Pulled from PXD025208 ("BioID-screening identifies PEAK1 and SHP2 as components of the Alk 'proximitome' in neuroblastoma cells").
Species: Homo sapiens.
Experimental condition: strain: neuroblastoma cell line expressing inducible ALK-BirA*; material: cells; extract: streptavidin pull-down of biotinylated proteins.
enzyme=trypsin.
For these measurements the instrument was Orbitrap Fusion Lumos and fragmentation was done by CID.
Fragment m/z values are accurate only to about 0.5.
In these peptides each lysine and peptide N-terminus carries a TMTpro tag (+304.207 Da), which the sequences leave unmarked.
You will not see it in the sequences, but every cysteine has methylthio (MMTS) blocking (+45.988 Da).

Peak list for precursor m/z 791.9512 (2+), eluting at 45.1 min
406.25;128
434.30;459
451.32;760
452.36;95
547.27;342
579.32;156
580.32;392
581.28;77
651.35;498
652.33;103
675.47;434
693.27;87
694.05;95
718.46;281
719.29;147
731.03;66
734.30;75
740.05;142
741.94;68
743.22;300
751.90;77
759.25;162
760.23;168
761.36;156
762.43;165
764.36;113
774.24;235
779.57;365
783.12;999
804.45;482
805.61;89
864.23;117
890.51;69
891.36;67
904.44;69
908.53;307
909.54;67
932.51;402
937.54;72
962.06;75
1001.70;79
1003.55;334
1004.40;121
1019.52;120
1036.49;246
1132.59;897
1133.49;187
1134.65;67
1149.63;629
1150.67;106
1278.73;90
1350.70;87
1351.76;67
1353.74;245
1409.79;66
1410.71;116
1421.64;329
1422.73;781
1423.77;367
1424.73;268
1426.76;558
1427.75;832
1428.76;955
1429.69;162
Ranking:
1. ELQEQAEK (confidence 99%)
Modifications: only the fixed ones
Formula: C56[13C]14H117N13[15N]4O23
Bonds covered: 7 of 7
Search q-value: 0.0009
Species: Homo sapiens
Precursor neutral mass: 1581.888 Da
Stretches of unproven order: none
Peak assignments: a1 at 406.25, b1 at 434.30, y1 at 451.32, y1 M+1 at 452.36, b2 at 547.27, y2 at 580.32, y2 M+1 at 581.28, y3 at 651.35, y3 M+1 at 652.33, b3 at 675.47, y4-NH3 at 762.43, y4 at 779.57, precursor-H2O++ at 783.12, b4 at 804.45, b4 M+1 at 805.61, y5-H2O at 890.51, a5 at 904.44, y5 at 908.53, y5 M+1 at 909.54, b5 at 932.51, b6 at 1003.55, b6 M+1 at 1004.40, y6-NH3 at 1019.52, y6 at 1036.49, b7 at 1132.59, b7 M+1 at 1133.49, y7 at 1149.63, y7 M+1 at 1150.67